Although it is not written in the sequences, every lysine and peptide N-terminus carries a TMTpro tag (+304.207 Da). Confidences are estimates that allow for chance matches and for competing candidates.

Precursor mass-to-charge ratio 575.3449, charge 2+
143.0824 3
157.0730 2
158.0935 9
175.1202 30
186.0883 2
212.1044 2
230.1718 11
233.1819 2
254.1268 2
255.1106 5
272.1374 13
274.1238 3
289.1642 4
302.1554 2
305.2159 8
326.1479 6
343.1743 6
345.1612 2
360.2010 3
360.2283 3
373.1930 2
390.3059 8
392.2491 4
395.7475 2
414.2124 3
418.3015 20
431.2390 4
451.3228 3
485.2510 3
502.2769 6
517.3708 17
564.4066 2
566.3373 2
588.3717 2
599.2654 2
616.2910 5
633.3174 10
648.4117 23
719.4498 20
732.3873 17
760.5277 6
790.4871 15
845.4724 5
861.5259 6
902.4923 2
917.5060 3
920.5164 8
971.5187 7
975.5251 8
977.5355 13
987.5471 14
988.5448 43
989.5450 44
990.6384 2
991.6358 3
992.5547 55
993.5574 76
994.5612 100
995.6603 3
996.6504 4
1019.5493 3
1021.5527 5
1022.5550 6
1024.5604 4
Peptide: LVMAAANR, 99%
Monoisotopic mass: 1148.6661 Da
Error: +8.0 ppm
Intensity explained: 34%
Protein match: Trifunctional enzyme subunit beta, mitochondrial (Hadhb, Q99JY0)
Position in protein: 438-445
Organism: Mus musculus
Order taken from the database: none
Marked peaks: 158.0935 is y1-NH3; 175.1202 is y1; 272.1374 is y2-NH3; 274.1238 is MAA internal; 289.1642 is y2; 302.1554 is VMA internal; 305.2159 is tag ion; 343.1743 is y3-NH3; 345.1612 is MAAA internal; 360.2010 is y3; 373.1930 is VMAA internal; 390.3059 is a1; 414.2124 is y4-NH3; 418.3015 is b1; 431.2390 is y4; 485.2510 is y5-NH3; 502.2769 is y5; 517.3708 is b2; 566.3373 is p-H2O²⁺; 616.2910 is y6-NH3; 633.3174 is y6; 648.4117 is b3; 719.4498 is b4; 732.3873 is y7; 790.4871 is b5; 861.5259 is b6

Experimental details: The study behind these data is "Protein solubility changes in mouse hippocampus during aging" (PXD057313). The sample comes from Mus musculus. Sample conditions: run type: fraction series; material: hippocampus; fraction: 7. Protease used: trypsin. The measurements used Orbitrap Exploris 480 as the mass spectrometer and HCD for fragmentation.